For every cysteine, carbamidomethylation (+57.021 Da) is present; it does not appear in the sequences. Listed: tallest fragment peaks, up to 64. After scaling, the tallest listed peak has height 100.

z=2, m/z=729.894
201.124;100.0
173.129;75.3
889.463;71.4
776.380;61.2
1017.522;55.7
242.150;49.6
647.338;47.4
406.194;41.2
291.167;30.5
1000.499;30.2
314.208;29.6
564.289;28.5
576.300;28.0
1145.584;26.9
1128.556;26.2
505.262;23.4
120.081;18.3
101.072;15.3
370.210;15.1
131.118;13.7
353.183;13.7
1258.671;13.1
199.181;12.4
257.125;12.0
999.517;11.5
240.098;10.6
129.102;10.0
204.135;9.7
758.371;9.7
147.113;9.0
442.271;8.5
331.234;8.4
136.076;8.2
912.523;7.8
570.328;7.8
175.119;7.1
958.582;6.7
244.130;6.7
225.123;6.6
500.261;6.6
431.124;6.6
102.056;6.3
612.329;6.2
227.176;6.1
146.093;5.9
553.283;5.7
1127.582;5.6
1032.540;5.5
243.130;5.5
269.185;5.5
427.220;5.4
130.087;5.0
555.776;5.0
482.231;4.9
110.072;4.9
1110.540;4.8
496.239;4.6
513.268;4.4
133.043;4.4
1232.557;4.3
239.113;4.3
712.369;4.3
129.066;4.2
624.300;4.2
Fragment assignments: 101.072 is immonium Q; 102.056 is immonium E; 129.102 is y1-18; 130.087 is y1-17; 147.113 is y1; 173.129 is a2; 199.181 is internal-LL-28; 201.124 is b2; 204.135 is y2; 227.176 is internal-LL; 242.150 is internal-LQ; 257.125 is internal-QQ; 291.167 is y3; 314.208 is b3; 370.210 is internal-LQQ; 406.194 is y4; 442.271 is b4; 500.261 is y10-18^2; 505.262 is y5; 564.289 is y11-18^2; 570.328 is b5; 576.300 is y6; 647.338 is y7; 758.371 is y8-18; 776.380 is y8; 889.463 is y9; 999.517 is y10-18; 1000.499 is y10-17; 1017.522 is y10; 1128.556 is y11-17; 1145.584 is y11; 1258.671 is y12
Suggested sequence: SLLQQLEAAVDSGK, 99%
Modified residues: none; Chemical formula: C62H107N17O23; Monoisotopic mass: 1457.7726 Da; Cleavages seen: 12 of 13; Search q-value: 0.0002; Protein match: N-alpha-acetyltransferase 25, NatB auxiliary subunit (NAA25, A0A1D5P768); Location: 729-742; Taxon: Gallus gallus; Residues the ladder does not order: S1-L2

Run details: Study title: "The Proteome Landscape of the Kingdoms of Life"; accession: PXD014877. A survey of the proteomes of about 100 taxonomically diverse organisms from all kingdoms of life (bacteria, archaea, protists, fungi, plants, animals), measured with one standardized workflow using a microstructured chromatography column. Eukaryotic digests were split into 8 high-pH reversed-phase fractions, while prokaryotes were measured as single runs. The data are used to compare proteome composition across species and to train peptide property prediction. Experimental condition: organism: Gallus gallus; fraction: high-pH fraction 7. Enzymatic digestion was performed using trypsin. Tandem mass spectra were obtained on Q Exactive by means of HCD fragmentation.